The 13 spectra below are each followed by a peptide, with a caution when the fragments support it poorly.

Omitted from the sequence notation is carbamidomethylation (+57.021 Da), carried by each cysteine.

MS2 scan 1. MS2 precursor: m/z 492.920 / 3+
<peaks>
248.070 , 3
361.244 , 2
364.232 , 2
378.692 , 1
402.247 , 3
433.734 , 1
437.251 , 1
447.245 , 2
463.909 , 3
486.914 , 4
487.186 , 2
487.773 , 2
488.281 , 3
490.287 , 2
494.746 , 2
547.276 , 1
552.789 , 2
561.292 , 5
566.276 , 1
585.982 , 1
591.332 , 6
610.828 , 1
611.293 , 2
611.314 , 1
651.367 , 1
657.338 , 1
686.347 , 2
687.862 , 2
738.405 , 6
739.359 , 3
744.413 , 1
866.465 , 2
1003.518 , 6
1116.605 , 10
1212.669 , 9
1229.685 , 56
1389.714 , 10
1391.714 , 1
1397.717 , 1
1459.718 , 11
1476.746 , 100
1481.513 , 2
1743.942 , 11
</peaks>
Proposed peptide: SCLLHQFTEK[hydroxyisobutyryl]K (probable)
Assigned peaks: b2 (248.070) | y2 (361.244) | internal LLH (364.232) | y6^2 (433.734) | y10^3 (463.909) | precursor-18^3 (486.914) | y3 (490.287) | y4 (591.332) | b5 (611.293) | y5 (738.405) | b6 (739.359) | y6 (866.465) | y7 (1003.518) | y8 (1116.605) | y9-17 (1212.669) | y9 (1229.685) | y10 (1389.714) | precursor (1476.746)

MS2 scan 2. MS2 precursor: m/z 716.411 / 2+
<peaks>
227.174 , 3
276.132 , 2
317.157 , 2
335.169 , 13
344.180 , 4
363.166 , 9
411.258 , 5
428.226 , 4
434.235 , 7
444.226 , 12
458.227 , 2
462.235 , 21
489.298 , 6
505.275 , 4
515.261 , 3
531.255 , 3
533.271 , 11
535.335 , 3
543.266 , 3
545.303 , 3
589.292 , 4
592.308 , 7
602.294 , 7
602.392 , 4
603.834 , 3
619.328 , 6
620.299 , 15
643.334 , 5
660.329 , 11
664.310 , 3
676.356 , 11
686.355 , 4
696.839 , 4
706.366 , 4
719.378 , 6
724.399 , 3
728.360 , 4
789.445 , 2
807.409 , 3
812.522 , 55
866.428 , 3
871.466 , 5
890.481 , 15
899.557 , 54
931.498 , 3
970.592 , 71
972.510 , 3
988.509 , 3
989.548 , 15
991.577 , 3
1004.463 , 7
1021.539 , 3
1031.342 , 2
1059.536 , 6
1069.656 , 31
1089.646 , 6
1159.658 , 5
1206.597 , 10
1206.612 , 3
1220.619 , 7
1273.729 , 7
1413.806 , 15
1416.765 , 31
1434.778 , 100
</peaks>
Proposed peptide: GTGFVASPLLK[hydroxyisobutyryl]QK (possible); else GTGFVASPLLKQK[hydroxyisobutyryl] (unlikely)
These differ only in where the modification sits.
Assigned peaks, assuming the first: internal LL (227.174) | a4 (335.169) | b4 (363.166) | internal SPLL (411.258) | b5-18 (444.226) | b5 (462.235) | y3 (489.298) | a6 (505.275) | b6-18 (515.261) | b6 (533.271) | y9^2 (535.335) | a7 (592.308) | b7-18 (602.294) | y4 (602.392) | b7 (620.299) | y6 (812.522) | y7 (899.557) | y8 (970.592) | y9 (1069.656) | y11 (1273.729)

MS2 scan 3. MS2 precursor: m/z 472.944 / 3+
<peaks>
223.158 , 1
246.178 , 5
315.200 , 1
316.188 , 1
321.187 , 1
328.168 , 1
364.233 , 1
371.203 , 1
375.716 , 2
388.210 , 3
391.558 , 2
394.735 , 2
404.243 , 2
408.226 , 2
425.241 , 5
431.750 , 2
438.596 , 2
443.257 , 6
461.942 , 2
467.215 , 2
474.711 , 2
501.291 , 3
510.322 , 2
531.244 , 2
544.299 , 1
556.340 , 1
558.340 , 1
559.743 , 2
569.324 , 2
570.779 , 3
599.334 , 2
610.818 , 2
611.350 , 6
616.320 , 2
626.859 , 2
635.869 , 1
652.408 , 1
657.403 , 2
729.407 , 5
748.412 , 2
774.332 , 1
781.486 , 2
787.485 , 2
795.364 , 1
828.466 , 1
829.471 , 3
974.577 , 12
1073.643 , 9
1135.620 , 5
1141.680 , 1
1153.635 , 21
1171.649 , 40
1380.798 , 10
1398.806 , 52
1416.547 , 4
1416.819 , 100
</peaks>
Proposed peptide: EK[hydroxyisobutyryl]VLLHHLDVK (probable)
Assigned peaks: y2 (246.178) | a2 (316.188) | internal LLH (364.233) | internal LHH (388.210) | b6-18^2 (394.735) | b3-18 (425.241) | b3 (443.257) | internal LLHH (501.291) | b4 (556.340) | y5 (611.350) | b10-18^2 (626.859) | b10^2 (635.869) | y6 (748.412) | y8 (974.577) | y9 (1073.643) | b9-18 (1153.635) | b9 (1171.649) | precursor (1416.819)

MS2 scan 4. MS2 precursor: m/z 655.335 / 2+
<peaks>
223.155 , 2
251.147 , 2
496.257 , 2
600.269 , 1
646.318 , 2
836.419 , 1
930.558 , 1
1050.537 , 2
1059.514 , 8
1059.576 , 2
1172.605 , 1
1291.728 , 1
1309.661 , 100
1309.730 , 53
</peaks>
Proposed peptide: HISDFK[hydroxyisobutyryl]FAMK (possible)
Assigned peaks: a2 (223.155) | b2 (251.147) | y4 (496.257) | b5 (600.269) | precursor-18^2 (646.318) | y8 (1059.514) | y9 (1172.605) | precursor (1309.661)

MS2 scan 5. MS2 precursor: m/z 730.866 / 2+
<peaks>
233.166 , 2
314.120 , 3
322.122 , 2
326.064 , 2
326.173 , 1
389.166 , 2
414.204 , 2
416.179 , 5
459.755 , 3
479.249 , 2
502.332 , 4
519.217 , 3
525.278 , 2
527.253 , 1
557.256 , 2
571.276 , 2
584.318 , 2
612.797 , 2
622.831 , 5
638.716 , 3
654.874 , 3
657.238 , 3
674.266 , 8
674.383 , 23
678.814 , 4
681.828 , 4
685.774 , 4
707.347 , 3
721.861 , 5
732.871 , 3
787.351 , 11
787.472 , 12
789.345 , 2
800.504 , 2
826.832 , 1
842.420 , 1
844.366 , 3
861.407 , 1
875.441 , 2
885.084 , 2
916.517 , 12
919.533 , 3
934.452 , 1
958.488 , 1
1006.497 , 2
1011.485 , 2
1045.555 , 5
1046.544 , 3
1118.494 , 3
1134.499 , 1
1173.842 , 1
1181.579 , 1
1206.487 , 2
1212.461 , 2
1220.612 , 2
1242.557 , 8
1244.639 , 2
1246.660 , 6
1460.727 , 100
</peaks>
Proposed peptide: SEAQEEIGDLK[hydroxyisobutyryl]R (probable)
Assigned peaks: b4 (416.179) | y3 (502.332) | y10^2 (622.831) | b6-17 (657.238) | b6 (674.266) | y5 (674.383) | precursor-18^2 (721.861) | b7 (787.351) | y6 (787.472) | b8 (844.366) | y7 (916.517) | y8 (1045.555) | y10 (1244.639) | precursor (1460.727)

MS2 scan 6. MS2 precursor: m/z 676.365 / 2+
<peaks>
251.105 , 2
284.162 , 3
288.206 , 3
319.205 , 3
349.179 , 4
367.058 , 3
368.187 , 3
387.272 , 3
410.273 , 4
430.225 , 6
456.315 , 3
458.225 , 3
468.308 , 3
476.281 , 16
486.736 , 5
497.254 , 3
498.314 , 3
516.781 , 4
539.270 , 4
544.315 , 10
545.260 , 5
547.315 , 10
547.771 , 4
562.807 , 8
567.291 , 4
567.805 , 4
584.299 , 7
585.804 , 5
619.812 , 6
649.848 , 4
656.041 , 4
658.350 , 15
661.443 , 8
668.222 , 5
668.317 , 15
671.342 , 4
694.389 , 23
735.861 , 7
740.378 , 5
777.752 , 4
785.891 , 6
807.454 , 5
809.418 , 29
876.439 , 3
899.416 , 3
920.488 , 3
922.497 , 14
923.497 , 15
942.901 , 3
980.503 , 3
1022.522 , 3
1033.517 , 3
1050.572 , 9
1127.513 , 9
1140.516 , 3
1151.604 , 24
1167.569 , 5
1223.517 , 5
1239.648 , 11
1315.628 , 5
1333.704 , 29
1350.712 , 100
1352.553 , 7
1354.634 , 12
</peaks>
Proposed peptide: ISTQLDFASK[hydroxyisobutyryl]R (probable)
Assigned peaks: b3-18 (284.162) | b4 (430.225) | internal TQLD (458.225) | y3 (476.281) | y8-18^2 (516.781) | y4 (547.315) | y9-18^2 (567.291) | y10^2 (619.812) | b6 (658.350) | y5 (694.389) | y6 (809.418) | b8 (876.439) | y7 (922.497) | y7+i (923.497) | y8-17 (1033.517) | y8 (1050.572) | y9 (1151.604)

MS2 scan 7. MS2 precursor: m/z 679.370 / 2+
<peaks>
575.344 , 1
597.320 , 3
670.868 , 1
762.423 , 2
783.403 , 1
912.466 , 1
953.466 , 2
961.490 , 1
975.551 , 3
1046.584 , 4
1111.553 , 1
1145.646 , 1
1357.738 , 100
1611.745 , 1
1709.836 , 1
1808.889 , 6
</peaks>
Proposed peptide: PDVAK[hydroxyisobutyryl]WELSVK (possible)
Assigned peaks: y5 (575.344) | b5 (597.320) | precursor-17^2 (670.868) | b6 (783.403) | y7 (975.551) | y8 (1046.584) | y9 (1145.646) | precursor (1357.738)

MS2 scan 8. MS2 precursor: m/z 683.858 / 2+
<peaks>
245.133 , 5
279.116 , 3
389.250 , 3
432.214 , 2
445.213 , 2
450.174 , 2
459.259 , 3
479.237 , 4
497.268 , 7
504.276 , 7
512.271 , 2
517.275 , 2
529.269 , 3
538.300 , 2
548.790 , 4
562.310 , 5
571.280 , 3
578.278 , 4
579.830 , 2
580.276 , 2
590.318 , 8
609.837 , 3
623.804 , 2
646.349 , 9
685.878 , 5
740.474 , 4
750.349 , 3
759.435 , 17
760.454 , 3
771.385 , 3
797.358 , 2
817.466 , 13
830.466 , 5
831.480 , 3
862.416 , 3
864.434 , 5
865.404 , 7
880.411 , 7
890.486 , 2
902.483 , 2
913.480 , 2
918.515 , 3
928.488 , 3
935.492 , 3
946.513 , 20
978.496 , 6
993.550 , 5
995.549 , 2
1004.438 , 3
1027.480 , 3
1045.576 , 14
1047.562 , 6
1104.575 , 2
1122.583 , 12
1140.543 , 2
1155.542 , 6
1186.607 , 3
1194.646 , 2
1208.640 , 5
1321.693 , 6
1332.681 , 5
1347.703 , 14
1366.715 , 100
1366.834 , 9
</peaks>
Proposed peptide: MLEYALK[hydroxyisobutyryl]QER (probable)
Assigned peaks: b2 (245.133) | y3 (432.214) | y7^2 (497.268) | y4 (646.349) | y5 (759.435) | y6 (830.466) | b7 (935.492) | y7 (993.550) | y8-18 (1104.575) | y8 (1122.583)

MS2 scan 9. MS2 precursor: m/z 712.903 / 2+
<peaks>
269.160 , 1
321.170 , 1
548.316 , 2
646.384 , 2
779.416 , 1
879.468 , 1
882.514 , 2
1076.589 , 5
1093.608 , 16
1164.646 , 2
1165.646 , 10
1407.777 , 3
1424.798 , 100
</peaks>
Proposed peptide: IFAPNHVVAK[hydroxyisobutyryl]SR (unlikely)
Assigned peaks: y5 (646.384) | b7 (779.416) | y7 (882.514) | y9-17 (1076.589) | y9 (1093.608) | y10 (1164.646) | precursor (1424.798)

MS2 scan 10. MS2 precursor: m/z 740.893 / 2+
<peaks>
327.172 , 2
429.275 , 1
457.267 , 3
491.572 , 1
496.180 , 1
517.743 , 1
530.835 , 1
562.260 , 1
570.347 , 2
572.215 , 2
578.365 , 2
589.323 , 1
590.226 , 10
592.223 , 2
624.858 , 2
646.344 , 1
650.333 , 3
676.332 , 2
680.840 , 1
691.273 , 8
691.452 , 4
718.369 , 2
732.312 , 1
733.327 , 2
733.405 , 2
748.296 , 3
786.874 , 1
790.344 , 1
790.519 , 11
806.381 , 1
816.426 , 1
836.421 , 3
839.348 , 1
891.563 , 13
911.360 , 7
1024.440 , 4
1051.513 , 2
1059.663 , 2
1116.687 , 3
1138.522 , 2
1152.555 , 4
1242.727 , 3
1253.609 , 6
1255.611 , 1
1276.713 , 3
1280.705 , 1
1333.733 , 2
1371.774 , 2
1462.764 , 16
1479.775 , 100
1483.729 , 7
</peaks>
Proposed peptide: LK[hydroxyisobutyryl]HLIVTPAGCGE (probable)
Assigned peaks: y6-18 (572.215) | b4 (578.365) | y6 (590.226) | y7 (691.273) | b5 (691.452) | y8 (790.344) | b6 (790.519) | b7 (891.563) | b9 (1059.663) | b10 (1116.687) | b11 (1276.713) | b12 (1333.733)

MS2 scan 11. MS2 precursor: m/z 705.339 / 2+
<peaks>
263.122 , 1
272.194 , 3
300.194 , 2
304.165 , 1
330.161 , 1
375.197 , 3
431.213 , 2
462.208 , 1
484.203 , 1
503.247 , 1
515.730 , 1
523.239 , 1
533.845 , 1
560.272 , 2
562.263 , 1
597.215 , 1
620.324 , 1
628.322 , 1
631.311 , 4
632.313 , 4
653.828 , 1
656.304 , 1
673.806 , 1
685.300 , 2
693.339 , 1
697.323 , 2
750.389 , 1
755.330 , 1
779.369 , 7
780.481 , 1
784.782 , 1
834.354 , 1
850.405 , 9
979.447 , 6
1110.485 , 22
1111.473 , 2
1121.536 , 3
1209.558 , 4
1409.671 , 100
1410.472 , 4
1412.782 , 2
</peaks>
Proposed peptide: K[Lactyl]VMEAFEQAER (probable)
Assigned peaks: a2 (272.194) | b2 (300.194) | y2 (304.165) | y3 (375.197) | b4 (560.272) | b5 (631.311) | y6 (779.369) | y7 (850.405) | y8 (979.447) | y9 (1110.485) | y10 (1209.558) | precursor (1409.671)

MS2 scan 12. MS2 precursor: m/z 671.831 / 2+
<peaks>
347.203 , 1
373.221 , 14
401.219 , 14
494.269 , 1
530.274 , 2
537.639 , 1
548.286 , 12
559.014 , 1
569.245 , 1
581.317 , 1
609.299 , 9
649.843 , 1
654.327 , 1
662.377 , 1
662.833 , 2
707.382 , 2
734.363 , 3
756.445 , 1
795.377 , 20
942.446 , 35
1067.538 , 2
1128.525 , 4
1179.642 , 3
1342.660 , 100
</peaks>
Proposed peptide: K[hydroxyisobutyryl]WFWDFATR (probable)
Assigned peaks: y3 (347.203) | a2 (373.221) | b2 (401.219) | y4 (494.269) | b3-18 (530.274) | b3 (548.286) | y5 (609.299) | precursor-18^2 (662.833) | b4 (734.363) | y6 (795.377) | y7 (942.446) | y8 (1128.525) | precursor (1342.660)

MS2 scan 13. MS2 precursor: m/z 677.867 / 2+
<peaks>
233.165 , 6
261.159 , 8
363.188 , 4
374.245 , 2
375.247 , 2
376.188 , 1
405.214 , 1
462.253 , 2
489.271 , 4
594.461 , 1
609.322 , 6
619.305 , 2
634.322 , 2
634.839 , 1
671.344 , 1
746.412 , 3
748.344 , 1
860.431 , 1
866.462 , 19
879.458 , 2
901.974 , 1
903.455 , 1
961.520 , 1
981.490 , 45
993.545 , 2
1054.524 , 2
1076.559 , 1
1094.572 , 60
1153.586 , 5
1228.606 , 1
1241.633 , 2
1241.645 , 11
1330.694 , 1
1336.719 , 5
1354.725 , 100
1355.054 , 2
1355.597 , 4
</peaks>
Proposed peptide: LFIDGK[Lactyl]FVESK (probable)
Assigned peaks: a2 (233.165) | b2 (261.159) | y3 (363.188) | b3 (374.245) | internal FID (376.188) | internal GK[Lactyl]F (405.214) | y4 (462.253) | b4 (489.271) | y5 (609.322) | b6 (746.412) | y7 (866.462) | y8 (981.490) | y9-18 (1076.559) | y9 (1094.572) | y10 (1241.645) | precursor (1354.725)

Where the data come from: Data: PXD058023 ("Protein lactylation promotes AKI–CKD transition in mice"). Derived from Mus musculus. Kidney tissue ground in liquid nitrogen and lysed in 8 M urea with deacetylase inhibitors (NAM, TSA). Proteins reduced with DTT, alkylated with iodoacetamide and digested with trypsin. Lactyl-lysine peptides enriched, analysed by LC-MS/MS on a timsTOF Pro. The proteins had been digested by trypsin. The experiment used timsTOF Pro as its mass spectrometer. Peaks come from MaxQuant's processed lists, in which most multiply charged fragments are given as 1+.